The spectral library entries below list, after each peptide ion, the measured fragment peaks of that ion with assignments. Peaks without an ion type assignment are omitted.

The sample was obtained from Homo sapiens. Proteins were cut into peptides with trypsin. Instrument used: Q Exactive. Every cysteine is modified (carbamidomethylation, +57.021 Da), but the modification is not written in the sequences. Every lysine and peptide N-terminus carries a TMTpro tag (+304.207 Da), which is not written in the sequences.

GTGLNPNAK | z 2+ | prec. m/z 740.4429
(305.214, 23)(tag ion) (451.318, 21)(y1) (463.282, 18)(b2) (520.307, 18)(b3) (522.356, 15)(y2)
(633.389, 22)(b4) (733.452, 100)(y4) (747.430, 77)(b5) (847.496, 30)(y5)
Estimated probability: 99%

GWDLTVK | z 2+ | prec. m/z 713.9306
(305.215, 23)(tag ion) (362.235, 29)(b1) (451.319, 85)(y1) (550.387, 35)(y2) (651.435, 22)(y3)
(663.341, 100)(b3) (764.520, 52)(y4) (776.427, 40)(b4) (877.473, 53)(b5) (976.542, 31)(b6)
Estimated probability: 99%

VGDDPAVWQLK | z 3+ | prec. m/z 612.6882
(404.282, 8)(b1) (428.227, 3)(int WQL) (451.315, 87)(y1) (461.303, 2)(b2) (564.404, 81)(y2)
(576.330, 12)(b3) (675.434, 21)(y3-NH3) (691.357, 85)(b4) (692.461, 27)(y3) (788.410, 4)(b5)
(831.452, 9)(a6) (859.447, 92)(b6) (878.540, 22)(y4) (930.520, 10)(a7) (958.515, 100)(b7)
Estimated probability: 99%

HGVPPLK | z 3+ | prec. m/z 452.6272
(305.214, 10)(tag ion) (331.232, 4)(y3++) (379.755, 13)(y4++) (414.278, 4)(a1) (442.273, 12)(b1)
(499.295, 72)(b2) (564.404, 32)(y2) (570.368, 44)(a3) (598.363, 100)(b3) (661.457, 61)(y3)
(758.510, 20)(y4)
Estimated probability: 99%

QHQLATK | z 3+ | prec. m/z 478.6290
(406.241, 26)(b4++) (433.272, 71)(b1) (451.319, 53)(y1) (542.337, 17)(a2) (552.367, 85)(y2)
(570.332, 98)(b2) (623.405, 100)(y3)
Estimated probability: 99%

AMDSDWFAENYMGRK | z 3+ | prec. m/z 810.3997
(305.213, 12)(tag ion) (348.256, 6)(a1) (376.250, 28)(b1) (451.319, 25)(y1) (507.290, 12)(b2)
(622.317, 46)(b3) (647.415, 13)(y3-NH3) (664.442, 8)(y3) (709.350, 4)(b4) (778.455, 8)(y4-NH3)
(795.482, 5)(y4) (803.409, 24)(y10++) (824.376, 100)(b5) (904.440, 7)(y12++) (958.542, 6)(y5)
(1010.455, 32)(b6) (1072.589, 26)(y6) (1157.525, 13)(b7) (1201.632, 21)(y7) (1272.667, 34)(y8)
(1357.605, 25)(b9) (1419.732, 46)(y9)
Estimated probability: 99%